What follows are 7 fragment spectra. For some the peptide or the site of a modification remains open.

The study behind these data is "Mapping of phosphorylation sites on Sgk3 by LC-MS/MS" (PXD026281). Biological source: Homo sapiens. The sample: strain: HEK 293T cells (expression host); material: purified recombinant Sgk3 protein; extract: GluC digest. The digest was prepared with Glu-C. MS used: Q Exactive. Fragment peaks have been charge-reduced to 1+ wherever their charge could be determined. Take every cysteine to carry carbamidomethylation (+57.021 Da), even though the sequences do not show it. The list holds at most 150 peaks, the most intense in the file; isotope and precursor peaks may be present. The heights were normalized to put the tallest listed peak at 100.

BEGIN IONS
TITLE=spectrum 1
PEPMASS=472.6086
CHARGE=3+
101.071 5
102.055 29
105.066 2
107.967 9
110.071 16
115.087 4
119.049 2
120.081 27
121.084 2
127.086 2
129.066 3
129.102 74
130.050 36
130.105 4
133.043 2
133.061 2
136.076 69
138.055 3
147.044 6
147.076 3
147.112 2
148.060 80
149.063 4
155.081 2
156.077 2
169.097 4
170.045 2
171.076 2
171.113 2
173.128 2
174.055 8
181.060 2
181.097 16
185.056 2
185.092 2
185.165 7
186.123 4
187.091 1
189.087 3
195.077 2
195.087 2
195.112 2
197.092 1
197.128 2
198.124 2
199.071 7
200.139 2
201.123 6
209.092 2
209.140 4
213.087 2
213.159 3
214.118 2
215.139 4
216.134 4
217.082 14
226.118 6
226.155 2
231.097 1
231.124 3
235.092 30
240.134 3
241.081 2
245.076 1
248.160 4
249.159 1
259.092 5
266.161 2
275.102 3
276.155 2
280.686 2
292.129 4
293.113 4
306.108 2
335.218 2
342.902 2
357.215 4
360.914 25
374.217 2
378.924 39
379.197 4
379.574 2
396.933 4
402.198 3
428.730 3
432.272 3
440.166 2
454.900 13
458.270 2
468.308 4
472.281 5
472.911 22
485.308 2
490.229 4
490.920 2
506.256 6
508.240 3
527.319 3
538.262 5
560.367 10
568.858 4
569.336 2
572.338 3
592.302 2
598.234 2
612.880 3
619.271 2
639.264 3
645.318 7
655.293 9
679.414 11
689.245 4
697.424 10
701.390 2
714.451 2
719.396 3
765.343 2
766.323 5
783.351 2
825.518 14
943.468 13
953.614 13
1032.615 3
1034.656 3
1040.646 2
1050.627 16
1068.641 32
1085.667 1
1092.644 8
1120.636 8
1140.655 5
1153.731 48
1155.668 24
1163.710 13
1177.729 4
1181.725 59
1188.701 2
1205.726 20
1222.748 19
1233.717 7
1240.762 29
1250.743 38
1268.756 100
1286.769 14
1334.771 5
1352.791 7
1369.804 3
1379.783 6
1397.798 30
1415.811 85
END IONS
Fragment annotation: 148.060 [y1]; 235.092 [y2]; 719.396 [y6]; 428.730 [y7++]; 1140.655 [y9]; 432.272 [b3]; 560.367 [b4]; 280.686 [b4++]; 697.424 [b5]; 825.518 [b6]; 953.614 [b7]; 1068.641 [b8]; 1181.725 [b9]; 1268.756 [b10]; 130.050 [y1-H2O]; 217.082 [y2-H2O]; 679.414 [b5-H2O]; 468.308 [b7-H2O++]; 1050.627 [b8-H2O]; 1163.710 [b9-H2O]; 1250.743 [b10-H2O]; 1040.646 [a8]; 1153.731 [a9]; 1240.762 [a10]; 1415.811 [precursor]; 357.215 [KDI internal]; 485.308 [KKDI internal]; 102.055 [immonium E]; 110.071 [immonium H]; 120.081 [immonium F]; 121.084 [immonium F iso1]; 149.063 [y1 iso1]
Proposed peptide: FKRKHKKDISE
Conf.: 0.99
Molecular formula: C63H106N20O17
Calculated mass: 1414.8045 Da
Backbone bonds with an ion: 9 of 10
Species: Homo sapiens
Observed mass: 1414.804 Da

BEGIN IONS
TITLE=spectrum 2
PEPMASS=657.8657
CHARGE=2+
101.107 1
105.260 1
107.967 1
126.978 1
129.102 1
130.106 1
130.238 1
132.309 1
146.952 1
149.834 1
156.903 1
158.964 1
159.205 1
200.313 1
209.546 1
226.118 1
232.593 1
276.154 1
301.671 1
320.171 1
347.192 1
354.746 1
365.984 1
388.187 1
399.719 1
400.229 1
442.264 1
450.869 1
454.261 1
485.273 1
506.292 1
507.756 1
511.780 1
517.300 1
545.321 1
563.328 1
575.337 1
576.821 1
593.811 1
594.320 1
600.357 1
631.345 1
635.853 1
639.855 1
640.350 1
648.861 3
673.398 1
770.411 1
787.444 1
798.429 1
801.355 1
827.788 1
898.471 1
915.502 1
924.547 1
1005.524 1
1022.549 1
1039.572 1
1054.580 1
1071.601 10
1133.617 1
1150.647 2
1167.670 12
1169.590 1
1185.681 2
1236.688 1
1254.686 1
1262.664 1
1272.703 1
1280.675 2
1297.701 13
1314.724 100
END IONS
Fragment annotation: 276.154 [y2]; 347.192 [y3]; 517.300 [y5]; 673.398 [y6]; 787.444 [y7]; 915.502 [y8]; 1071.601 [y9]; 593.811 [y10++]; 400.229 [b3]; 798.429 [b6]; 399.719 [b6++]; 1039.572 [b9]; 1167.670 [b10]; 770.411 [y7-NH3]; 898.471 [y8-NH3]; 1054.580 [y9-NH3]; 1169.590 [y10-NH3]; 226.118 [b2-H2O]; 1022.549 [b9-NH3]; 511.780 [b9-NH3++]; 1150.647 [b10-NH3]; 575.337 [b10-H2O++]; 101.107 [a1]; 648.861 [precursor-H2O++]; 1314.724 [precursor]
Proposed peptide: KDRQNRLGAKE
Conf.: 0.60
Observed mass: 1313.717 Da

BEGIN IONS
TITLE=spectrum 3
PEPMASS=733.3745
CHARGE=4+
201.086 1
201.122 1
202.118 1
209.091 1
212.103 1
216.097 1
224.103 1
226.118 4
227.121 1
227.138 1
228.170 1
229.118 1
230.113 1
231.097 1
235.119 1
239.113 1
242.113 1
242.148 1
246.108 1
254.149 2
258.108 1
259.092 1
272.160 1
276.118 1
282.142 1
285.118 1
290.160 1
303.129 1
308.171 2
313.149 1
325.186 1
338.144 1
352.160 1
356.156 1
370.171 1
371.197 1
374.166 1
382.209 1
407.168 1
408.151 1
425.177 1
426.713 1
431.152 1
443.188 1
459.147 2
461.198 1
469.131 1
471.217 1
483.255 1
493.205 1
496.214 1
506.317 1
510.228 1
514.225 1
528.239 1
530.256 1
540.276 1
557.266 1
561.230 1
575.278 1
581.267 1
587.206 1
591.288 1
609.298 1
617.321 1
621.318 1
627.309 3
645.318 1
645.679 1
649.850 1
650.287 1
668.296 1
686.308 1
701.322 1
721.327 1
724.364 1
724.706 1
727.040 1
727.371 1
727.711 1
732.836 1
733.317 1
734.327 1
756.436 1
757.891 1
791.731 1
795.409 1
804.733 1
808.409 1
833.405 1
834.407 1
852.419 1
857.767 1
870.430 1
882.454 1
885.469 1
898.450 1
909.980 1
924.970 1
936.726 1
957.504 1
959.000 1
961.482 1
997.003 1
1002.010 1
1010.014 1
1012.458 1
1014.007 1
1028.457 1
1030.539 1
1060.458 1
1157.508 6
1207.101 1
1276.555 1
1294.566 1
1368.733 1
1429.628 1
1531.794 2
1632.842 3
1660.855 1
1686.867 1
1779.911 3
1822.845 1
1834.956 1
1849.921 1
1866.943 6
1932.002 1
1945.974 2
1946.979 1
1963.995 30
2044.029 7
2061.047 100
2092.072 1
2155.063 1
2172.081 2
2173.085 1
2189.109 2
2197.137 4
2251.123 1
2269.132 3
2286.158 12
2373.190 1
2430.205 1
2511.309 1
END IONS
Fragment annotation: 276.118 [y2]; 756.436 [y6]; 885.469 [y7]; 1368.733 [y11]; 1531.794 [y12]; 1632.842 [y13]; 1779.911 [y14]; 1866.943 [y15]; 1963.995 [y16]; 2061.047 [y17]; 2189.109 [y18]; 2286.158 [y19]; 2373.190 [y20]; 791.731 [y20+++]; 2430.205 [y21]; 272.160 [b3]; 645.318 [b8]; 870.430 [b10]; 258.108 [y2-H2O]; 259.092 [y2-NH3]; 757.891 [y12-NH3++]; 808.409 [y13-NH3++]; 1849.921 [y15-NH3]; 924.970 [y15-H2O++]; 1945.974 [y16-H2O]; 2044.029 [y17-NH3]; 2172.081 [y18-NH3]; 2269.132 [y19-NH3]; 1207.101 [y21-NH3++]; 254.149 [b3-H2O]; 325.186 [b4-H2O]; 382.209 [b5-H2O]; 483.255 [b6-H2O]; 540.276 [b7-H2O]; 627.309 [b8-H2O]; 724.364 [b9-H2O]; 852.419 [b10-H2O]; 617.321 [a8]; 201.122 [LS internal]; 212.103 [AGT-H2O internal]; 216.097 [SAG internal]; 224.103 [GSP-H2O internal]; 226.118 [PQ internal]; 230.113 [AGT internal]; 242.113 [GSP internal]; 246.108 [TGS internal]; 282.142 [PPS internal]; 303.129 [GTGS internal]; 313.149 [SPQ internal]; 370.171 [GSPQ internal]; 530.256 [PPSFT internal]; 227.121 [PQ internal iso1]; 1946.979 [y16-H2O iso1]; 2173.085 [y18-NH3 iso1]
Proposed peptide: ALSAGTGSPQPPSFTYAQQREKPRVQE
Conf.: 0.90
Molecular formula: C127H200N38O42
Calculated mass: 2929.4682 Da
Backbone bonds with an ion: 15 of 26
Species: Homo sapiens
Observed mass: 2929.469 Da

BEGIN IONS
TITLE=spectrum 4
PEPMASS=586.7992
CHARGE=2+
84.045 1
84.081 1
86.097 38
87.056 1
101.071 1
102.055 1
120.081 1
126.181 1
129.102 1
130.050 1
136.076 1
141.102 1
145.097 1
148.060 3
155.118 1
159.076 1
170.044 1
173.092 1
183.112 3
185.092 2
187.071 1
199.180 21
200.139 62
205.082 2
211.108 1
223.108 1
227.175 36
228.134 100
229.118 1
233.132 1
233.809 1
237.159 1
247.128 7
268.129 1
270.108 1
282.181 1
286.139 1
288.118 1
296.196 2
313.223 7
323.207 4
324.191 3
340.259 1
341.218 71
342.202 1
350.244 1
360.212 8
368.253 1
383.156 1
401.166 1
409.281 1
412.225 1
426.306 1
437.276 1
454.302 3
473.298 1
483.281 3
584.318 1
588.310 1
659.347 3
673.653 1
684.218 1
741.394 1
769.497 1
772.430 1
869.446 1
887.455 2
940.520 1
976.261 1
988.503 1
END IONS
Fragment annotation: 148.060 [y1]; 205.082 [y2]; 659.347 [y6]; 772.430 [y7]; 887.455 [y8]; 988.503 [y9]; 185.092 [b2]; 286.139 [b3]; 401.166 [b4]; 741.394 [b7]; 869.446 [b8]; 130.050 [y1-H2O]; 187.071 [y2-H2O]; 268.129 [b3-H2O]; 383.156 [b4-H2O]; 84.045 [immonium E-H2O]; 86.097 [immonium L/I]; 101.071 [immonium Q]; 102.055 [immonium E]
Proposed peptide: (ac)-AATDIARQVGE
Conf.: 0.90
Molecular formula: C48H81N15O19
Calculated mass: 1171.5833 Da
Backbone bonds with an ion: 8 of 10
Species: Homo sapiens
Observed mass: 1171.584 Da

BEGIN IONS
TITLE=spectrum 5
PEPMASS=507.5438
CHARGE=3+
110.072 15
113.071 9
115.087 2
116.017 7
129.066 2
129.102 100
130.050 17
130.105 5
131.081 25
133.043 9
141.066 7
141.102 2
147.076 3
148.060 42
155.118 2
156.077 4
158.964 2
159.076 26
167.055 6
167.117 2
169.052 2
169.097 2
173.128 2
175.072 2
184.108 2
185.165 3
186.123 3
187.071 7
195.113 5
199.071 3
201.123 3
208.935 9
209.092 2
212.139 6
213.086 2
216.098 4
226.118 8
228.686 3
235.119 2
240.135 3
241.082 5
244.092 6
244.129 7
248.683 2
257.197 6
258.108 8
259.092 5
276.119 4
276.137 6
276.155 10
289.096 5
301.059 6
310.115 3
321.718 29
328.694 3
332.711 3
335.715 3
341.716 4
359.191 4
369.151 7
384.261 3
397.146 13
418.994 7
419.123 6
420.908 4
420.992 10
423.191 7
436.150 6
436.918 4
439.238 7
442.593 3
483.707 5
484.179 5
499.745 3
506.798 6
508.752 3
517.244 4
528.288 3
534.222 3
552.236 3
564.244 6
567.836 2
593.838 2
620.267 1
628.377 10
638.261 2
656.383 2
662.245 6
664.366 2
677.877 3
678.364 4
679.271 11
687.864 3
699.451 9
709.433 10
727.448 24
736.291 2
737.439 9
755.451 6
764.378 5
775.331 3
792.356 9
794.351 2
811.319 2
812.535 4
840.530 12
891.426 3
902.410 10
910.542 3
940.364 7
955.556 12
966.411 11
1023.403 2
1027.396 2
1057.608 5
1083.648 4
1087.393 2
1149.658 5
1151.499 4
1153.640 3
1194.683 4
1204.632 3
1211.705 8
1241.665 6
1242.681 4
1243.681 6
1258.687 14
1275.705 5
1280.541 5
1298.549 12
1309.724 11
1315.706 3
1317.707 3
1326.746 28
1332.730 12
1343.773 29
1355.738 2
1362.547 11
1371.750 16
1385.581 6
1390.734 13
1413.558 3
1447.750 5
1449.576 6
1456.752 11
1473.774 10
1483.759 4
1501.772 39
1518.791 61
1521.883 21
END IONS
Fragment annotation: 148.060 [y1]; 276.155 [y2]; 423.191 [y3]; 552.236 [y4]; 966.411 [y8]; 483.707 [y8++]; 638.261 [y11++]; 1362.547 [y12]; 1449.576 [y13]; 159.076 [b2]; 130.050 [y1-H2O]; 359.191 [y3-CH4SO]; 534.222 [y4-H2O]; 902.410 [y8-CH4SO]; 1298.549 [y12-CH4SO]; 1385.581 [y13-CH4SO]; 141.066 [b2-H2O]; 131.081 [a2]; 110.072 [immonium H]
Proposed peptide: ASSGDHPTDTEM(ox)KE
Conf.: 0.90
Molecular formula: C59H93N17O28S
Calculated mass: 1519.6097 Da
Backbone bonds with an ion: 8 of 13
Species: Homo sapiens
Observed mass: 1519.610 Da

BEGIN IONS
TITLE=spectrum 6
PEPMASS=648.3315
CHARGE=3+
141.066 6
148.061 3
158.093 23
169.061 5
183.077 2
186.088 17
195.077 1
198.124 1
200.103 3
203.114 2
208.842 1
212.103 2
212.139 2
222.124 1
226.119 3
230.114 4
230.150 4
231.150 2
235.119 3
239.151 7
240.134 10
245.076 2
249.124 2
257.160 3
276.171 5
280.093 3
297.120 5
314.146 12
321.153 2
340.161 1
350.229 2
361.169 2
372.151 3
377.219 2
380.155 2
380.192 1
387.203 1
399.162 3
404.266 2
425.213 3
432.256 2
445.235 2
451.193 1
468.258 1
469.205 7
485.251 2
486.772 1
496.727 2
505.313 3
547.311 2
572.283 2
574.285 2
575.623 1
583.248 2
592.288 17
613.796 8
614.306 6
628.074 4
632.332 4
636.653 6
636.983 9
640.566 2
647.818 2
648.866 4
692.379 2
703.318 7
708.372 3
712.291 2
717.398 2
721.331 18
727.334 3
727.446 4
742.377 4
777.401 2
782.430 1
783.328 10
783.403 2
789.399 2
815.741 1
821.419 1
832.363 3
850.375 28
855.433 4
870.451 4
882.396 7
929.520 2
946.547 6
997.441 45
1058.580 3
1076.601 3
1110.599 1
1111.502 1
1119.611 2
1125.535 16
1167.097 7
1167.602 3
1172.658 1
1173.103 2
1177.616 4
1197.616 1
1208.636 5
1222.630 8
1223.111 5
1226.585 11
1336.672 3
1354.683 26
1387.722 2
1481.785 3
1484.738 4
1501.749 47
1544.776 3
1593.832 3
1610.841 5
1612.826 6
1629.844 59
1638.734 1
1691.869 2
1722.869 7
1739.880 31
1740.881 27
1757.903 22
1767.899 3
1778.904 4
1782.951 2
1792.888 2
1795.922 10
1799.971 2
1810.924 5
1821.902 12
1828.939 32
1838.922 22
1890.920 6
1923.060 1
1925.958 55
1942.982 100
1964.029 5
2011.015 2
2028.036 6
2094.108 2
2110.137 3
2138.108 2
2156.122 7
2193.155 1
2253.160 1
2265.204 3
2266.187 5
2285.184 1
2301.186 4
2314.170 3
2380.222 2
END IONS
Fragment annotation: 148.061 [y1]; 432.256 [y3]; 592.288 [y4]; 721.331 [y5]; 361.169 [y5++]; 850.375 [y6]; 997.441 [y7]; 1125.535 [y8]; 1226.585 [y9]; 613.796 [y9++]; 1354.683 [y10]; 1501.749 [y11]; 1629.844 [y12]; 1757.903 [y13]; 1828.939 [y14]; 186.088 [b2]; 314.146 [b3]; 717.398 [b6]; 946.547 [b8]; 547.311 [b9++]; 1795.922 [b14]; 703.318 [y5-H2O]; 832.363 [y6-H2O]; 1336.672 [y10-H2O]; 742.377 [y11-H2O++]; 1612.826 [y12-NH3]; 1739.880 [y13-H2O]; 870.451 [y13-H2O++]; 1810.924 [y14-H2O]; 169.061 [b2-NH3]; 297.120 [b3-NH3]; 425.213 [b4-NH3]; 572.283 [b5-NH3]; 929.520 [b8-NH3]; 1778.904 [b14-NH3]; 158.093 [a2]; 1942.982 [precursor]; 200.103 [AQ internal]; 212.139 [KT-H2O internal]; 230.150 [KT internal]; 257.160 [QK internal]; 276.171 [KF internal]; 377.219 [FKT internal]; 404.266 [KFK internal]; 445.235 [CRK internal]; 505.313 [KFKT internal]; 1740.881 [y13-H2O iso1]
Proposed peptide: NAQKFKTKFEECRKE
Conf.: 0.99
Molecular formula: C84H135N25O26S
Calculated mass: 1941.9731 Da
Backbone bonds with an ion: 13 of 14
Species: Homo sapiens
Observed mass: 1941.973 Da

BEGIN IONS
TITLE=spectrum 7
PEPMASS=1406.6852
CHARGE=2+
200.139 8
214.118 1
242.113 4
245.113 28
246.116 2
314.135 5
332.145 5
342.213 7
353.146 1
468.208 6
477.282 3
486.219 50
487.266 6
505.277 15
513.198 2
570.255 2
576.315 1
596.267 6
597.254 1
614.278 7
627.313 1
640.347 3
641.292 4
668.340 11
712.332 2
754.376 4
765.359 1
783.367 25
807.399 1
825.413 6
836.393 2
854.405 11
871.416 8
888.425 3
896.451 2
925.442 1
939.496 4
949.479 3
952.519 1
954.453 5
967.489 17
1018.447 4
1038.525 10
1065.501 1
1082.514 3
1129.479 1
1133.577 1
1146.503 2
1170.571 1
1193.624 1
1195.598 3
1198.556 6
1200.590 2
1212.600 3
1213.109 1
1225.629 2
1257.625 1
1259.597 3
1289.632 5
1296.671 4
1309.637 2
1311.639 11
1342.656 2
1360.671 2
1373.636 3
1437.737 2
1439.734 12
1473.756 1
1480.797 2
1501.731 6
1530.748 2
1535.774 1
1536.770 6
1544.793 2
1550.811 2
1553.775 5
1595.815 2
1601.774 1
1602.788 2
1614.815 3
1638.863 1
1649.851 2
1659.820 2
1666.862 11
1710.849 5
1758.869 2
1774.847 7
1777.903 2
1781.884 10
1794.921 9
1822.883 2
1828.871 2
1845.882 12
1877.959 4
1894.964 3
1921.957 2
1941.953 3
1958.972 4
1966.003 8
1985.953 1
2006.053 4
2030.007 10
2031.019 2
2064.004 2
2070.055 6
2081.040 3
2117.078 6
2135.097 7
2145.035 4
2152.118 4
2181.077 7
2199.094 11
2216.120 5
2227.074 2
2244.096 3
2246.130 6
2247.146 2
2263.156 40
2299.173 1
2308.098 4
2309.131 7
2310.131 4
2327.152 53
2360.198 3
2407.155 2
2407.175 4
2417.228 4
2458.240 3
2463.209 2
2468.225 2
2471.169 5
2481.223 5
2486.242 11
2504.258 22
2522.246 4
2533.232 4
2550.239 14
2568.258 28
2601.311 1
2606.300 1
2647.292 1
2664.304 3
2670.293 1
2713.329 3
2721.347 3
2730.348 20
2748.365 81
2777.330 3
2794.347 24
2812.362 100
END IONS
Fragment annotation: 245.113 [y2]; 332.145 [y3]; 486.219 [y5]; 614.278 [y6]; 871.416 [y8]; 1018.447 [y9]; 1146.503 [y10]; 1259.597 [y11]; 1373.636 [y12]; 1501.731 [y13]; 1614.815 [y14]; 1774.847 [y15]; 1845.882 [y16]; 1958.972 [y17]; 2030.007 [y18]; 2145.035 [y19]; 2308.098 [y20]; 2471.169 [y21]; 2670.293 [y23]; 214.118 [b3]; 342.213 [b4]; 505.277 [b5]; 668.340 [b6]; 783.367 [b7]; 854.405 [b8]; 967.489 [b9]; 1038.525 [b10]; 1198.556 [b11]; 1311.639 [b12]; 1439.734 [b13]; 1553.775 [b14]; 1666.862 [b15]; 1794.921 [b16]; 1941.953 [b17]; 2070.055 [b18]; 2199.094 [b19]; 2327.152 [b20]; 1212.600 [b21++]; 2481.223 [b22]; 2568.258 [b23]; 314.135 [y3-H2O]; 468.208 [y5-H2O]; 596.267 [y6-H2O]; 597.254 [y6-NH3]; 954.453 [y9-CH4SO]; 1082.514 [y10-CH4SO]; 1129.479 [y10-NH3]; 1195.598 [y11-CH4SO]; 1309.637 [y12-CH4SO]; 1437.737 [y13-CH4SO]; 1550.811 [y14-CH4SO]; 1710.849 [y15-CH4SO]; 1781.884 [y16-CH4SO]; 1828.871 [y16-NH3]; 1894.964 [y17-CH4SO]; 1966.003 [y18-CH4SO]; 2081.040 [y19-CH4SO]; 2244.096 [y20-CH4SO]; 2407.155 [y21-CH4SO]; 2606.300 [y23-CH4SO]; 487.266 [b5-H2O]; 765.359 [b7-H2O]; 836.393 [b8-H2O]; 949.479 [b9-H2O]; 1535.774 [b14-H2O]; 1777.903 [b16-NH3]; 1877.959 [b17-CH4SO]; 2006.053 [b18-CH4SO]; 2135.097 [b19-CH4SO]; 2181.077 [b19-H2O]; 2263.156 [b20-CH4SO]; 2309.131 [b20-H2O]; 2360.198 [b21-CH4SO]; 2407.175 [b21-NH3]; 2417.228 [b22-CH4SO]; 2463.209 [b22-H2O]; 2504.258 [b23-CH4SO]; 2550.239 [b23-H2O]; 2601.311 [b24-CH4SO]; 2647.292 [b24-H2O]; 477.282 [a5]; 640.347 [a6]; 939.496 [a9]; 1638.863 [a15]; 2812.362 [precursor]; 200.139 [AK internal]; 242.113 [PGS internal]; 513.198 [YYDA internal]; 570.255 [KYYD internal]; 246.116 [y2 iso1]; 1213.109 [b21++ iso1]; 2031.019 [y18 iso1]; 2310.131 [b20-H2O iso1]
Proposed peptide: AAAKYYDAIACLKNLQM(ox)KEQPGSPE
Conf.: 0.99
Molecular formula: C122H194N32O40S2
Calculated mass: 2811.3572 Da
Backbone bonds with an ion: 22 of 24
Species: Homo sapiens
Observed mass: 2811.356 Da